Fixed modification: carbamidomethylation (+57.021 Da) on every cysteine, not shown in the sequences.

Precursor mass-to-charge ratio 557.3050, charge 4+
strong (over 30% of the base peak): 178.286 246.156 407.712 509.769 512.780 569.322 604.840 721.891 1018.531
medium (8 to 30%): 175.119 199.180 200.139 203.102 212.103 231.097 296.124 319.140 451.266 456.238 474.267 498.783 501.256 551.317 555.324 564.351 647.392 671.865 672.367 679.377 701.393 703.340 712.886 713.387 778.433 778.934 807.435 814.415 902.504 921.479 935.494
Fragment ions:
mz,ion
512.780,b9(2+)
569.322,b10(2+)
604.840,b11(2+)
509.769,y8(2+)
407.712,b7(2+)
1018.531,y8
921.479,y7
679.377,y5
807.435,y6
456.238,b8(2+)
564.351,y4
212.103,int(PN)
451.266,y3
175.119,y1
814.415,b7
501.256,y8-NH3(2+)
Best hit: RRDDTAVPLLAPNQDIYLR, probability 0.99
Calculated monoisotopic mass: 2225.1917 Da
Precursor error: -0.3 ppm
Protein's organism: Escherichia coli
Neutral mass: 2225.191 Da
Order not shown by the fragments: R1-V7, Y17-L18

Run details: Sample: Escherichia coli. Sample details: run type: fraction series; strain: K12; material: affinity pull-down eluate from cell lysate; genotype: SPA-tagged nusG; treatment: anti-FLAG pull-down, bait NusG; extract: sulfo-SDA crosslinked tryptic peptides, peptide size exclusion fraction; fraction: SEC fraction 08. The digesting enzyme was trypsin. Recorded on Orbitrap Fusion Lumos.